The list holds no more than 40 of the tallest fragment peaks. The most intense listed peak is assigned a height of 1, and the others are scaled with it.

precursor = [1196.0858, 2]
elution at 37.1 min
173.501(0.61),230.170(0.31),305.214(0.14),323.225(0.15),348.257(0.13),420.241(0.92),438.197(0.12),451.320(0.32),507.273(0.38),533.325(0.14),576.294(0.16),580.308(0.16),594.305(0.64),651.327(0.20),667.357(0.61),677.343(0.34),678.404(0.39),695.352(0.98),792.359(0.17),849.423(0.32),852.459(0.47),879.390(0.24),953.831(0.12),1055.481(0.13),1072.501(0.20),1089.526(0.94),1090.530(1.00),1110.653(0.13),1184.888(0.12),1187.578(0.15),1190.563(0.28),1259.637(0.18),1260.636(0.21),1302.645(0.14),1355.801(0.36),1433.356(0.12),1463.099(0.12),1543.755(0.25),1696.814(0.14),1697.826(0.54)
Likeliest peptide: (tmtpro)-DSSTPGPGEGIPLSNGGGGSTSR (90%)
Formula: C91[13C]7H160N28[15N]2O39 | Calculated mass: 2390.1634 Da | Cleavages seen: 9 of 22 | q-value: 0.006 | Protein: Double-stranded RNA-specific editase 1 (Adarb1, P51400) | Position in protein: 29-51 | Organism: Rattus norvegicus | Order not shown by the fragments: P5-G6, P7-E9, G10-I11, P12-L13, N15-R23
Labelled peaks:
y12+i	1090.530
b4	695.352
y12	1089.526
b1	420.241
b3	594.305
a4	667.357
b2	507.273
b4-H2O	677.343
b6	849.423
y10	879.390
y14+i	1260.636
y12-NH3	1072.501
y14	1259.637
y9	792.359
b3-H2O	576.294
prec-NH3²⁺	1187.578
tag ion	305.214
y19	1696.814
b11	1302.645
internal-PGPGE	438.197

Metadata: Organism(s): Rattus norvegicus. The digest was prepared with trypsin. Acquisition details: instrument Orbitrap Fusion, fragmentation HCD.